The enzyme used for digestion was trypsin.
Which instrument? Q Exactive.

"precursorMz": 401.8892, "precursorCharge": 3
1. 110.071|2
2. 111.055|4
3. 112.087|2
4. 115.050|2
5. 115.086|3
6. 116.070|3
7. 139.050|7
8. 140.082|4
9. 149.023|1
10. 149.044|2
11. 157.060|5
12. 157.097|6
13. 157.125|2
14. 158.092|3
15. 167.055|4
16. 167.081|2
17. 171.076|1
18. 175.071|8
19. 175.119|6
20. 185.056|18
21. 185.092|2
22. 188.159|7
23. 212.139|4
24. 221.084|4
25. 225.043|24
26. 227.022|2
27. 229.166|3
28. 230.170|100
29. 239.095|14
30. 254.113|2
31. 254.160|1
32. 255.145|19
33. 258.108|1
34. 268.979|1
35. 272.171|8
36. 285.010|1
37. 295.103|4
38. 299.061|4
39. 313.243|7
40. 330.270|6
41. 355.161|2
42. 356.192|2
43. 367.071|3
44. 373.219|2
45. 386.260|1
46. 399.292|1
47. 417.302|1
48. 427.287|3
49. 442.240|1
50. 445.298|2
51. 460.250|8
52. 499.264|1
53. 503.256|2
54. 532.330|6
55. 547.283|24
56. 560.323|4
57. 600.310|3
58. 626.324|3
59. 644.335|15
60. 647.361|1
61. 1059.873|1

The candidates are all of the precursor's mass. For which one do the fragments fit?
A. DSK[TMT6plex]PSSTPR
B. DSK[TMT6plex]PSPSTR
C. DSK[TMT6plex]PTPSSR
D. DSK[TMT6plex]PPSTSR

A.

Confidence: secure
Peak labels: 112.087 is Imm-R-NH3 | 158.092 is y1-NH3 | 175.071 is a2 | 175.119 is y1 | 185.056 is b2-H2O | 230.170 is tag ion | 254.160 is y2-H2O | 255.145 is y2-NH3 | 272.171 is y2 | 356.192 is y3-NH3 | 373.219 is y3 | 442.240 is y4-H2O | 460.250 is y4 | 532.330 is a3 | 547.283 is y5 | 560.323 is b3 | 626.324 is y6-H2O | 644.335 is y6